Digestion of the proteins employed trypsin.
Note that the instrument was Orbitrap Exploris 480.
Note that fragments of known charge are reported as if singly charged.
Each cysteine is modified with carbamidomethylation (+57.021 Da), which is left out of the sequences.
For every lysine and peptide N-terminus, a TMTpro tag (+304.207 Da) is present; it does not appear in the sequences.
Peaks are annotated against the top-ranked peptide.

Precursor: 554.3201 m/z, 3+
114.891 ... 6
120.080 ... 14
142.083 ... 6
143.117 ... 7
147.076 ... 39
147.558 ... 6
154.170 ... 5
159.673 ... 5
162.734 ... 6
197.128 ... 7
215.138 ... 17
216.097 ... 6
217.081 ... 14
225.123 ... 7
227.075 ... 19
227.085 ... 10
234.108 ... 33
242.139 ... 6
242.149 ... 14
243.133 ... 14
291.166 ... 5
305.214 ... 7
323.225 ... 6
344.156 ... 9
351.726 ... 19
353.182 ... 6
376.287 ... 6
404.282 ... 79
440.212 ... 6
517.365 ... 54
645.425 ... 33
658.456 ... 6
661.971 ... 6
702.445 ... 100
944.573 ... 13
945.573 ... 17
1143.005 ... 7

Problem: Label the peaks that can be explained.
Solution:
| m/z | ion |
|---|---|
| 147.076 | y1 +Q |
| 234.108 | y2 +S |
| 404.282 | b1 +V |
| 517.365 | b2 +L |
| 645.425 | b3 +Q |
| 702.445 | b4 +G |
| 944.573 | b6 +LE |
| 216.097 | y2-H2O |
| 217.081 | y2-NH3 |
| 344.156 | y3-H2O |
| 376.287 | a1 |
| 215.138 | int LE-CO |
| 225.123 | int LE-H2O |
| 242.149 | int LQ |
| 243.133 | int LE |
| 305.214 | cleaved tag |

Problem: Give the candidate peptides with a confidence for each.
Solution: VLQGLEIELQSQ, probability 0.99

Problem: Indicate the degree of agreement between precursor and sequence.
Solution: The error is +1.0 ppm, given a calculated m/z of 554.3195.

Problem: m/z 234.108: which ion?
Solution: m/z 234.108 is due to y2, that is, the last 2 residues (SQ), charge 1+.

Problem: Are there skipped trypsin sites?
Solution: Missed cleavages: none.

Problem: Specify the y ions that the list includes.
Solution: y1 and y2.